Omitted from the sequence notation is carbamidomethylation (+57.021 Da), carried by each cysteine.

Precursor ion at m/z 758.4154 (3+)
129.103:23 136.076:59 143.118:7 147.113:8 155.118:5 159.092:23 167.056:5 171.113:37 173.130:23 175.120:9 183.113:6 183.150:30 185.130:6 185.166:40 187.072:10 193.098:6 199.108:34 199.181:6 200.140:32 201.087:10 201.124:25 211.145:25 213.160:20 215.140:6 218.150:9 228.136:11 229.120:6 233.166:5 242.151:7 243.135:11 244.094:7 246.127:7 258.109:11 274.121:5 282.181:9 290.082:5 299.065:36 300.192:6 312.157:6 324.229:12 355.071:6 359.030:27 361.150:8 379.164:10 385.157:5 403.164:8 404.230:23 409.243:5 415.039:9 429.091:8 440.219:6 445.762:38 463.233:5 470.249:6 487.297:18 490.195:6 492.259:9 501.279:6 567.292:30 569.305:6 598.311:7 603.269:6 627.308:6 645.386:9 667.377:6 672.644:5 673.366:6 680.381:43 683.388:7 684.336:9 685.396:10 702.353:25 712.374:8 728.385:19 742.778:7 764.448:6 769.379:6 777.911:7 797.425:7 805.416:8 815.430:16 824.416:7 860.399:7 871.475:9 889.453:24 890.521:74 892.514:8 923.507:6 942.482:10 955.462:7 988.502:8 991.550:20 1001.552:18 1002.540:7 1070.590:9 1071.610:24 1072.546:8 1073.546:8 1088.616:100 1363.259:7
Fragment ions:
129.103 y1-H2O
136.076 Imm-Y
143.118 int. GL-CO
147.113 y1
159.092 Imm-W
171.113 int. GL
183.150 int. LP-CO
185.130 int. IA
185.166 a2
187.072 int. EG
199.108 int. PT
200.140 y2-H2O
201.087 int. AE
201.124 y2-NH3
211.145 int. LP
213.160 b2
215.140 int. LE-CO
218.150 y2
243.135 int. LE
246.127 int. CI-CO
258.109 int. AEG
274.121 int. CI
282.181 b3-H2O
290.082 int. EC
300.192 b3
324.229 int. PII
385.157 int. LEC-H2O
403.164 int. LEC
404.230 y3
409.243 int. LPTP
445.762 y7(2+)
463.233 int. IYW
490.195 int. SLEC
567.292 y4
680.381 y5
684.336 b6-H2O
685.396 int. PTPIIY
702.353 b6
797.425 b7-H2O
815.430 b7
890.521 y7
991.550 y8
1070.590 y9-H2O
1072.546 b10
1073.546 b10 isotope
1088.616 y9
First choice: VLSLECIAEGLPTPIIYWAK
Est. probability: 99%
Modifications: only the fixed ones; Formula: C107H169N23O29S; Calculated mass: 2272.2177 Da; Precursor mass error: +2.9 ppm; Matched intensity: 64%; Bond coverage: 13 of 19; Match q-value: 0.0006; Protein's organism: Homo sapiens; Observed mass: 2272.224 Da; Order taken from the database: V1-L2, L4-C6, A8-G10, P14-I15

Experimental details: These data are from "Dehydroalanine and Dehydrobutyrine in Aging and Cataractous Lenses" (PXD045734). The sample analysed here came from Homo sapiens. Lens regions homogenized and split into water-soluble, urea-soluble and urea-insoluble fractions; reduced, alkylated, trypsin-digested, STAGE-tip cleaned; nanoLC C18 90-min gradient, Q Exactive Plus, data-dependent HCD MS/MS. Recorded for this sample: material: lens fiber cells; extract: urea-insoluble fraction; lens region: outer nucleus. Proteins were cut into peptides with trypsin. For these spectra the fragmentation method was HCD.